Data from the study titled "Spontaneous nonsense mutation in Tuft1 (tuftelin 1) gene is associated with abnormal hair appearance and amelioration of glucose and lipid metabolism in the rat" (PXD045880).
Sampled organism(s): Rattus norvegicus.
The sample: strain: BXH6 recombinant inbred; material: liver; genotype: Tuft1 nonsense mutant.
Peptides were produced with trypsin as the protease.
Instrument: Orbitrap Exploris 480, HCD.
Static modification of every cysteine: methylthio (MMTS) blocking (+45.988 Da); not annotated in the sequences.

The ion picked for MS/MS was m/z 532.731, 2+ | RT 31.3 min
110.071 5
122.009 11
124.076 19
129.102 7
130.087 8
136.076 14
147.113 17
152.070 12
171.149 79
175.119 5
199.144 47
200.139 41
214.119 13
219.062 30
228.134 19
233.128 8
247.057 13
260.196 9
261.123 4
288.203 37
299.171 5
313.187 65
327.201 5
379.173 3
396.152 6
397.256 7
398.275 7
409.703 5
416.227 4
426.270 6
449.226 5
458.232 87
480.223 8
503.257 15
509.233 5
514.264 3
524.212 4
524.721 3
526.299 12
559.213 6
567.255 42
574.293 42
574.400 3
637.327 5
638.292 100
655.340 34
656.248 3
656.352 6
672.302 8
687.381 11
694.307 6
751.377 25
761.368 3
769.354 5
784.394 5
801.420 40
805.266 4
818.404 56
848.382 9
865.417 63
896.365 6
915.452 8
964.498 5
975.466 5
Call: CPYEEHIK
ID confidence: 99%
Theoretical neutral mass: 1063.4467 Da | Intensity explained: 31% | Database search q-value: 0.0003 | Organism: Rattus norvegicus | Measured neutral mass: 1063.447 Da
Ions assigned: H immonium (110.071) | a1+ (122.009) | y1-H2O+ (129.102) | y1-NH3+ (130.087) | Y immonium (136.076) | y1+ (147.113) | a2+ (219.062) | b2+ (247.057) | y2+ (260.196) | internal EEH (396.152) | y3+ (397.256) | y6++ (409.703) | y7-H2O++ (449.226) | y7++ (458.232) | internal EEHI (509.233) | prec-NH3++ (524.212) | y4+ (526.299) | internal YEEH (559.213) | y5-H2O+ (637.327) | y5+ (655.340) | internal PYEEHI (769.354) | b6+ (805.266) | y6+ (818.404) | y7+ (915.452)